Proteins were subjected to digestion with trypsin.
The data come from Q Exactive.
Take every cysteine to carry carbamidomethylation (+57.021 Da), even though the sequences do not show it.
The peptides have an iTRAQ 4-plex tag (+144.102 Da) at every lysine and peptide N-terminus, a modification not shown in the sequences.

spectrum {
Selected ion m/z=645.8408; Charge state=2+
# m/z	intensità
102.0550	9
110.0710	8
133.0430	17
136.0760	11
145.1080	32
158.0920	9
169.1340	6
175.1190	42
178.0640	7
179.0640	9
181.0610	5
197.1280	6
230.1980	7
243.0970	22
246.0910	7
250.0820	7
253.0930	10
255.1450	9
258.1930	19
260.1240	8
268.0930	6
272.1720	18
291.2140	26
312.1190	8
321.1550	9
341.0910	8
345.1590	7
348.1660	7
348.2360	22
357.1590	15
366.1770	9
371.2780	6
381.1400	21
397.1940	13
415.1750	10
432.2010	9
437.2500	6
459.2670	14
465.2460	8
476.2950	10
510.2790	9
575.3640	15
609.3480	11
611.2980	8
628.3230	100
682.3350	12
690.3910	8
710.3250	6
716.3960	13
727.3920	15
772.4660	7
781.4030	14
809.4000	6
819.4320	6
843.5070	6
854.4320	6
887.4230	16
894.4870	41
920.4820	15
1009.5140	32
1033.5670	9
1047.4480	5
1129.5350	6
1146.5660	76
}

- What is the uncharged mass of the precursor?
  (m/z − 1.00728) × 2 = 1289.667 Da.

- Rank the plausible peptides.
  HDLVMNVYR
Confidence: secure

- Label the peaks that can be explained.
  175.12 = y1; 437.25 = y3; 682.34 = y5; 781.40 = y6; 894.49 = y7; 1009.51 = y8; 397.19 = b2; 510.28 = b3; 609.35 = b4; 854.43 = b6; 158.09 = y1-17; 321.16 = y2-17; 345.16 = int VMN; 110.07 = Imm-H; 136.08 = Imm-Y; 145.11 = cleaved tag

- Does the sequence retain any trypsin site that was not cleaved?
  None present.

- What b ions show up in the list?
  b2, b3, b4 and b6.

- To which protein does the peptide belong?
  Fatty acid synthase (Fasn, P19096), residues 1492 to 1500.